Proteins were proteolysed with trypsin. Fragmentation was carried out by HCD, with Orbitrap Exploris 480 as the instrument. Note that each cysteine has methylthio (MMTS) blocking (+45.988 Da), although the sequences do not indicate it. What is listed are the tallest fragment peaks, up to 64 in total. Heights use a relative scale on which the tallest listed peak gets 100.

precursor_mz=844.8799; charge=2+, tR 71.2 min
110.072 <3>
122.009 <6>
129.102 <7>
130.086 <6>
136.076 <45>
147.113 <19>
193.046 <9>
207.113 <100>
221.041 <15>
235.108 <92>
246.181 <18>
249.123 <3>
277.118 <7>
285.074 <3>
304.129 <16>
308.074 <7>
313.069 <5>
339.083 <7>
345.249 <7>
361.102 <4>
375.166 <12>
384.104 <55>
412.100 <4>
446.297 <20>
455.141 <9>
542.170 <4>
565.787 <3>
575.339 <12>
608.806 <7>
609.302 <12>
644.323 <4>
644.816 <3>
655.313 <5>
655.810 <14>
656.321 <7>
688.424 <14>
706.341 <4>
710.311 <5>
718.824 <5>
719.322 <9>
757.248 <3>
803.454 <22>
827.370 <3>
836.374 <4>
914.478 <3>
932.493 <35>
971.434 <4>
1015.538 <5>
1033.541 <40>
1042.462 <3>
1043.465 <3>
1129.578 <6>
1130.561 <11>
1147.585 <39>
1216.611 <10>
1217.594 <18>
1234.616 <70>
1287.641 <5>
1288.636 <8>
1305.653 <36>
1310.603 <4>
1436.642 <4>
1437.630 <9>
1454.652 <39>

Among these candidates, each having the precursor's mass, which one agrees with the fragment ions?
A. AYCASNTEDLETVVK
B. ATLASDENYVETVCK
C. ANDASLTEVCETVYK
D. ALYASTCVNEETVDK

Best fit: A
The number of matched b and y ions is 17 for A, 1 for B, 1 for C and 1 for D.

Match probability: 99%
Ions assigned: y1-H2O at 129.102; y1-NH3 at 130.086; imm Y at 136.076; y1 at 147.113; internal CA-CO at 193.046; a2 at 207.113; internal CA at 221.041; b2 at 235.108; y2 at 246.181; internal YC-CO at 285.074; internal CAS at 308.074; internal YC at 313.069; y3 at 345.249; b3 at 384.104; y4 at 446.297; b4 at 455.141; b5 at 542.170; y10-NH3++ at 565.787; y5 at 575.339; y11-H2O++ at 608.806; y11-NH3++ at 609.302; y12-H2O++ at 644.323; y12-NH3++ at 644.816; y6 at 688.424; y13-H2O++ at 718.824; y13-NH3++ at 719.322; y7 at 803.454; y8-H2O at 914.478; y8 at 932.493; y9-H2O at 1015.538; y9 at 1033.541; y10-H2O at 1129.578; y10-NH3 at 1130.561; y10 at 1147.585; y11-H2O at 1216.611; y11-NH3 at 1217.594; y11 at 1234.616; y12-H2O at 1287.641; y12-NH3 at 1288.636; y12 at 1305.653; y13-H2O at 1436.642; y13-NH3 at 1437.630; y13 at 1454.652